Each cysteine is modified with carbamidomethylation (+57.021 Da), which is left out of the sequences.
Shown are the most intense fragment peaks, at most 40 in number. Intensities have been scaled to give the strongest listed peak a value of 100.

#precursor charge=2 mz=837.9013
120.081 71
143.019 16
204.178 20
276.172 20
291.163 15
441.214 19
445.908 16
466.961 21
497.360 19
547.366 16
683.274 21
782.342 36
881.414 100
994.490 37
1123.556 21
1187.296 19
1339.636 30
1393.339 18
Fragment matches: 683.274: b(7) | 782.342: b(8) +V | 881.414: b(9) +V | 441.214: b(9)(2+) | 994.490: b(10) +I | 1123.556: b(11) +E | 1339.636: b(13) +TD | 120.081: imm. F
Proposed peptides:
- ASQHGSDVVIETDFGL, probability 0.90
Modified residues: none; Chemical formula: C72H111N19O27; Calculated mass: 1673.7897 Da; Intensity explained: 65%; Bonds covered: 6 of 15; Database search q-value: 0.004; From protein: IgGFc-binding protein (FCGBP, Q9Y6R7); Observed mass: 1673.788 Da; Cleavage: one end was not made by the enzyme; Residues whose order the peaks leave open: A1-D7, T12-D13, F14-L16

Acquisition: organism=Homo sapiens. Digestion enzyme: trypsin. The fragmentation method was HCD, and the measurements were made on Orbitrap Exploris 480.